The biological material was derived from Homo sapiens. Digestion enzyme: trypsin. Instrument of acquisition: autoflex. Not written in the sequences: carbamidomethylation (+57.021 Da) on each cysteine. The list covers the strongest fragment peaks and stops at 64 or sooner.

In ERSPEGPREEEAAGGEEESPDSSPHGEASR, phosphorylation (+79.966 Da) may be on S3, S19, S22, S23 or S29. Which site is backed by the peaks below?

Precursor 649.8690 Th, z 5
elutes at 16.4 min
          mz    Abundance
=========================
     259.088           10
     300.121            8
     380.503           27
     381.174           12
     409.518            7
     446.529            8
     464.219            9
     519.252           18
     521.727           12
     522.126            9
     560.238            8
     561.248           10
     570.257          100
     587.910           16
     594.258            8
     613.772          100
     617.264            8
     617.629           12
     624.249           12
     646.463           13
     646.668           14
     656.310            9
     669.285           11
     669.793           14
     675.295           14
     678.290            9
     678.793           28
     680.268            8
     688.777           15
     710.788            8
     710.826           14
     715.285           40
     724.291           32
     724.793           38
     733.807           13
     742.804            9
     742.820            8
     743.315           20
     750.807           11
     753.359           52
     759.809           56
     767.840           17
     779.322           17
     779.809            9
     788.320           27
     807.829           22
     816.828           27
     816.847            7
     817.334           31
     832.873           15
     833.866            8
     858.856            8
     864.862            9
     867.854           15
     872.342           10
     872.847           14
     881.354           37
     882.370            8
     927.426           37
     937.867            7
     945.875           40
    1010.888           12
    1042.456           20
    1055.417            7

The site is S3, and the peptide is written ERS[+79.9663]PEGPREEEAAGGEEESPDSSPHGEASR. The assignment to S3 agrees with y12(2+) at 613.772, b13(2+) at 759.809 and b17(2+) at 945.875, while the assignment to S19 does not. The ion evidence from y11(2+) at 570.257, y12(2+) at 613.772 and b13(2+) at 759.809 matches a modified S3 and not a modification on S22. S3 accounts for y11(2+) at 570.257, y12(2+) at 613.772 and b13(2+) at 759.809, which S23 cannot do.

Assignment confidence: confident
Ions assigned:
519.252  y5
656.310  y6 +H
753.359  y7 +P
927.426  y9 +SS
464.219  y9(2+)
1042.456  y10 +D
521.727  y10(2+)
570.257  y11(2+) +P
380.503  y11(3+)
613.772  y12(2+) +S
409.518  y12(3+)
678.290  y13(2+) +E
742.820  y14(2+) +E
624.249  b10(2+)
688.777  b11(2+) +E
724.291  b12(2+) +A
759.809  b13(2+) +A
788.320  b14(2+) +G
816.828  b15(2+) +G
881.354  b16(2+) +E
587.910  b16(3+)
945.875  b17(2+) +E
561.248  y11-18(2+)
669.285  y13-18(2+)
669.793  y13-17(2+)
733.807  y14-18(2+)
1055.417  y21-18(2+)
680.268  b11-17(2+)
675.295  b12-98(2+)
715.285  b12-18(2+)
710.826  b13-98(2+)
750.807  b13-18(2+)
779.322  b14-18(2+)
779.809  b14-17(2+)
767.840  b15-98(2+)
807.829  b15-18(2+)
872.342  b16-18(2+)
872.847  b16-17(2+)
646.463  precursor-17(5+)
381.174  int. PEGP
646.668  precursor-17(5+)+i
724.793  b12(2+)+i
817.334  b15(2+)+i